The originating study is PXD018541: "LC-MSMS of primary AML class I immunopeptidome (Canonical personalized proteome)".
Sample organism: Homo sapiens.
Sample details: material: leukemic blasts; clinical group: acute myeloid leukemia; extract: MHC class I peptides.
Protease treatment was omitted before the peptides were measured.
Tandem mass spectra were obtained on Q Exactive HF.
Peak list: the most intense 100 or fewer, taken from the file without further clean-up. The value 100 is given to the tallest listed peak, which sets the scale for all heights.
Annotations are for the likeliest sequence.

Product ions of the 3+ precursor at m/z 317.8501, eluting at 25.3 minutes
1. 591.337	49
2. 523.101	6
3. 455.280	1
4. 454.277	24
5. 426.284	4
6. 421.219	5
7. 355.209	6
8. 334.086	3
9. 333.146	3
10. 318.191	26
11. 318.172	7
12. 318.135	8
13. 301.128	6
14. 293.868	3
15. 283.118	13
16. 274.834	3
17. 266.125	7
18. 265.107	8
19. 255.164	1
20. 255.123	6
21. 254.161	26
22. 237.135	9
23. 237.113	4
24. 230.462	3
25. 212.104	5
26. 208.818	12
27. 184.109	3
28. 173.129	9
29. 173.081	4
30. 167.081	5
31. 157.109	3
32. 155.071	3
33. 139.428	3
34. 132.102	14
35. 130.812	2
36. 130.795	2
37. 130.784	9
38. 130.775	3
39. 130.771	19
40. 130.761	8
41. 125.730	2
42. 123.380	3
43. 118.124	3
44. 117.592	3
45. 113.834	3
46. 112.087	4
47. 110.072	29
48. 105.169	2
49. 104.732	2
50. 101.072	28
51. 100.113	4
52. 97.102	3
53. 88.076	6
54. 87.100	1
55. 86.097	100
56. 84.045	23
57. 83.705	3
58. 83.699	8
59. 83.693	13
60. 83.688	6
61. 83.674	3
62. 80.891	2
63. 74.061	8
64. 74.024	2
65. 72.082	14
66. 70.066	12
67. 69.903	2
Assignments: 132.102 (y1 +L), 254.161 (b2 +RP), 355.209 (b3 +T), 454.277 (b4 +V), 591.337 (b5 +H), 237.135 (b2-NH3), 426.284 (a4), 266.125 (internal HQ), 70.066 (Imm-P), 72.082 (Imm-V), 74.061 (Imm-T), 84.045 (Imm-Q-NH3), 86.097 (Imm-L/I), 101.072 (Imm-Q), 110.072 (Imm-H), 112.087 (Imm-R-NH3), 87.100 (Imm-L/I iso1), 255.164 (b2 iso1), 455.280 (b4 iso1)
Top hit: RPTVHQTL, 95%
Modified residues: none | Precursor mass error: -1.4 ppm | Bond coverage: 5 of 7 | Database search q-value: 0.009 | From protein: Zinc finger MIZ domain-containing protein 1 (ZMIZ1, Q9ULJ6) | Precursor neutral mass: 950.528 Da | Residues whose order the peaks leave open: R1-P2, Q6-T7